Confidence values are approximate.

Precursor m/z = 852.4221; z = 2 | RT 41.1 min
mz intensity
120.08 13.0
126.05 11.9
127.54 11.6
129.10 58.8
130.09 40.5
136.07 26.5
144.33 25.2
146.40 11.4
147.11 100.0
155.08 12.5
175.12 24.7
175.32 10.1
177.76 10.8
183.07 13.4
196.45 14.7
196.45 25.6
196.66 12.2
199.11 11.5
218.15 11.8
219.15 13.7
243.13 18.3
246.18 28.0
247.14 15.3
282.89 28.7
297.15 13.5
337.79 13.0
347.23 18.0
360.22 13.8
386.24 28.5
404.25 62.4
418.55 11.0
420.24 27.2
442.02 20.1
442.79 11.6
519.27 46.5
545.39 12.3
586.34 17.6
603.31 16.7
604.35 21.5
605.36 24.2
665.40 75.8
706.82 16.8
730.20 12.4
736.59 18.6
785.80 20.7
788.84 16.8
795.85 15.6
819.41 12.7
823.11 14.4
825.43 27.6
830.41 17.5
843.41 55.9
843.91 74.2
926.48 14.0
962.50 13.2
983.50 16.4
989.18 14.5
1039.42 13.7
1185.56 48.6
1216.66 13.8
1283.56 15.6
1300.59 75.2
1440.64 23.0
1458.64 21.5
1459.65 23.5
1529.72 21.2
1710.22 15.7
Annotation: y1-H2O 129.10, y1-NH3 130.09, y1 147.11, int GP 155.08, y2 246.18, y3 347.23, y4-H2O 386.24, y4 404.25, y5 519.27, b6 665.40, b7 825.43, precursor-H2O++ 843.41, precursor-H2O++ M+1 843.91, b8 926.48, b9 983.50, y10 1039.42, b11 1185.56, b12-NH3 1283.56, b12 1300.59, b14-H2O 1440.64, b14 1458.64, b14 M+1 1459.65, y15-H2O 1529.72
Top hit: RGPQLIC[Carbamidomethyl]TGSDDGTVK
Match confidence: 0.99
Not ruled out: n/a
Modifications: carbamidomethylation on C7
Theoretical neutral mass: 1702.8308 Da
Precursor mass error: -0.7 ppm
Bonds covered: 9 of 15
From protein: U5 small nuclear ribonucleoprotein 40 kDa protein (SNRNP40, A0A671U937)
Residues: 152-167

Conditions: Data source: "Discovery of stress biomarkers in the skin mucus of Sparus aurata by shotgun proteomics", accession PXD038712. The sample is from Sparus aurata. The digesting enzyme was trypsin. Instrument: Q Exactive.